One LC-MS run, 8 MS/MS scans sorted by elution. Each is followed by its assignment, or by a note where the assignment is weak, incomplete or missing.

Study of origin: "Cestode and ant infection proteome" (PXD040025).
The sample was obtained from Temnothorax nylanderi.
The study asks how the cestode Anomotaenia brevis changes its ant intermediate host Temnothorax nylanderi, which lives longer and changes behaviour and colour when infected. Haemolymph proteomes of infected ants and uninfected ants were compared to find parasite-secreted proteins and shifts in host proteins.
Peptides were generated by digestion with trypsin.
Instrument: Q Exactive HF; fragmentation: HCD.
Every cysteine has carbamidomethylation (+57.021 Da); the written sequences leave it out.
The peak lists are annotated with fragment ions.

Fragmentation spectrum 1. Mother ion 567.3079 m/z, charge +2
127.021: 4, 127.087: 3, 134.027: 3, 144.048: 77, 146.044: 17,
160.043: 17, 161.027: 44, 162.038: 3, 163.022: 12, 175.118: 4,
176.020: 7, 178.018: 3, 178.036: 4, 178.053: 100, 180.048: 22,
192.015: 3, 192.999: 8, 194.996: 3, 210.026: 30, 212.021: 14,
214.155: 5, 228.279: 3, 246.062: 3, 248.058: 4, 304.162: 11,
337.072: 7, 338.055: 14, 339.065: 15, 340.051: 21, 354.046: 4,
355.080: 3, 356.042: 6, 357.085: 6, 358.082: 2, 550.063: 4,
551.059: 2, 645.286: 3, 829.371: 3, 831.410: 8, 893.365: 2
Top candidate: no peptide assigned
Measured neutral mass: 1132.601 Da

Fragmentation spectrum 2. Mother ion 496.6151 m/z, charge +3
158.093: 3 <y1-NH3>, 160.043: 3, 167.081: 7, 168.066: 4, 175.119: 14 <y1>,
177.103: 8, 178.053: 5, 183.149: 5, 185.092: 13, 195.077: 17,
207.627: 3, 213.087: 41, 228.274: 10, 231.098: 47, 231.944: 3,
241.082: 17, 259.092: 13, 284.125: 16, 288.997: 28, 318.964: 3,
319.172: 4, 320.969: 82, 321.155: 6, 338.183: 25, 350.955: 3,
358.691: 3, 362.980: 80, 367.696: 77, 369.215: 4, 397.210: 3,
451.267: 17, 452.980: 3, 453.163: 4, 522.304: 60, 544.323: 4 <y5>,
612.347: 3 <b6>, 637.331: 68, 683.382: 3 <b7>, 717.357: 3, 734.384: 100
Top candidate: TRSPVAAASTGLAQR at M+2 [tentative, 40%]
Measured neutral mass: 1486.823 Da (M+2 peak)

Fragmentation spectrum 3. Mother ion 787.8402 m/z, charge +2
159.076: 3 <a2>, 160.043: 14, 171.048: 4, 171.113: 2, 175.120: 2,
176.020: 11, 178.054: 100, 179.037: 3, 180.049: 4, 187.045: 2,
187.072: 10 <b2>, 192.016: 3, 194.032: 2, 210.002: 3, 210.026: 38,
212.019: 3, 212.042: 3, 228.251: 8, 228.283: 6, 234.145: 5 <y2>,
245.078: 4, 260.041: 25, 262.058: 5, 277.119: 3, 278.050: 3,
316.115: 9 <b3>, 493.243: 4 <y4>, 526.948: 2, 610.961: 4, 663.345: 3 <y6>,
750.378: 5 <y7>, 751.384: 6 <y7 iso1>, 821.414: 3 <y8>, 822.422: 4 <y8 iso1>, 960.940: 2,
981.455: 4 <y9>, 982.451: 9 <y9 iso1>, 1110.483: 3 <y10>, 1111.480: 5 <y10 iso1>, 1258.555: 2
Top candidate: ADEFECASGLCVSK at M+2 [fairly confident, 90%]
Bonds covered: 9 of 13
Measured neutral mass: 1573.666 Da (M+2 peak)

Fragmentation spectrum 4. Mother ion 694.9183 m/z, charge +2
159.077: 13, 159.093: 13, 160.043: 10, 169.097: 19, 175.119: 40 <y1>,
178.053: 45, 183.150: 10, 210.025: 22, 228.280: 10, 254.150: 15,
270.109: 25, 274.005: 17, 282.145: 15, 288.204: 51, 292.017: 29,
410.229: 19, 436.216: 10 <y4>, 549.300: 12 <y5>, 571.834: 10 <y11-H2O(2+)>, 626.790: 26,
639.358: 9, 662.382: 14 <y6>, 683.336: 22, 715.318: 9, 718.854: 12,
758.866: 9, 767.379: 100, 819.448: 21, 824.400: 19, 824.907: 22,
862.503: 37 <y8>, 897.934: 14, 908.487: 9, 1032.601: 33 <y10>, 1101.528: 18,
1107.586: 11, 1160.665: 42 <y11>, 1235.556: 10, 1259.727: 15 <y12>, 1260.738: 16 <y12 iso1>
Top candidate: KVQGISLILSSSR at M+1 [confident, 99%]
Bonds covered: 8 of 12
Measured neutral mass: 1387.822 Da (M+1 peak)

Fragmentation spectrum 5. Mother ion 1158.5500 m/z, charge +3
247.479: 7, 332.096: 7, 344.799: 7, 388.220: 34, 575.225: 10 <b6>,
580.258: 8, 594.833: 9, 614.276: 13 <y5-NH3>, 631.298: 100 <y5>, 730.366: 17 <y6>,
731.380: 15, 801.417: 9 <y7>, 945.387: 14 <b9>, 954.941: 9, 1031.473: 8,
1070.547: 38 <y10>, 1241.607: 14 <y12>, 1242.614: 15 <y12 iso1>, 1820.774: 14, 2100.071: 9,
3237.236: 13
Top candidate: SSEAAENQQPLTVSLVGCAMSAGNPATAVPQCAR at M+1 [tentative, 60%]
Measured neutral mass: 3472.628 Da (M+1 peak)

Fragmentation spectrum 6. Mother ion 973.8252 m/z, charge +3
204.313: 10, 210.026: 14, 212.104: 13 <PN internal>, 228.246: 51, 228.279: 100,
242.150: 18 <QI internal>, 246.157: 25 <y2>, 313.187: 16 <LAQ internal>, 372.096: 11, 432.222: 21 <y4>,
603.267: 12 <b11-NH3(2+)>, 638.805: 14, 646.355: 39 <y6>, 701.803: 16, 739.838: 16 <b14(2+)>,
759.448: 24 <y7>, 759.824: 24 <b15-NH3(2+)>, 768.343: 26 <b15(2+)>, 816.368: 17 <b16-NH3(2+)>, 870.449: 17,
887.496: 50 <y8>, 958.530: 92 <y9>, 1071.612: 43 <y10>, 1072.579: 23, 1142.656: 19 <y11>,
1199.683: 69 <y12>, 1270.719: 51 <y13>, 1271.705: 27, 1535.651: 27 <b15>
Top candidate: SDPNVTEHLDNANAGIAGALAQITLGEAR at M+1 [fairly confident, 90%]
Bonds covered: 12 of 28
Measured neutral mass: 2918.454 Da (M+1 peak)

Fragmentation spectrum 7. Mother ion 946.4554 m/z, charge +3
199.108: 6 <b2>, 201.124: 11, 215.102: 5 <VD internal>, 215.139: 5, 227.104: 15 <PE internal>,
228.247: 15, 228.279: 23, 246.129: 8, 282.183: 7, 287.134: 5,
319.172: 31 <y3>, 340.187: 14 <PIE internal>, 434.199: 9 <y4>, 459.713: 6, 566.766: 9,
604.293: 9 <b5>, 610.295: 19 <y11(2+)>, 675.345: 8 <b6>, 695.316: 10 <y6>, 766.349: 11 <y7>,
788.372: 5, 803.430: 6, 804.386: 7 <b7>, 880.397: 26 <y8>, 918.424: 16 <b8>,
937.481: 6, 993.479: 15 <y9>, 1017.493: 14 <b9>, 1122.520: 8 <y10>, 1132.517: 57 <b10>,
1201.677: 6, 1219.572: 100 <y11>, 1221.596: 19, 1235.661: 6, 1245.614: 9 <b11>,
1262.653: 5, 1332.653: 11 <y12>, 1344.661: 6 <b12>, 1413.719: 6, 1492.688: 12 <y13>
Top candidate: TPIEYAENVDIVCLPEINANFDGSR at M+1 [confident, 98%]
Bonds covered: 18 of 24
Measured neutral mass: 2836.344 Da (M+1 peak)

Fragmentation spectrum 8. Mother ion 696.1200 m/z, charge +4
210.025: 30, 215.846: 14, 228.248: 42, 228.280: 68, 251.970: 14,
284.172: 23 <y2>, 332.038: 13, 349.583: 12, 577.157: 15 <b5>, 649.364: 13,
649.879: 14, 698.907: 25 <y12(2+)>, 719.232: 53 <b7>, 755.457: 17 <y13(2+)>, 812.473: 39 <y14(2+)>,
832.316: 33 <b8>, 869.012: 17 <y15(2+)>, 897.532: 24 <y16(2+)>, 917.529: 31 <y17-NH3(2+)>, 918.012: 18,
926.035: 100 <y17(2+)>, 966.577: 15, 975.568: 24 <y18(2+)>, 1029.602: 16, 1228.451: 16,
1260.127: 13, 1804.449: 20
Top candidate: N[Deamidated]GECDAAIVGGLNLVLRPATSLQFHK [fairly confident, 90%]
Bonds covered: 10 of 25
Measured neutral mass: 2780.451 Da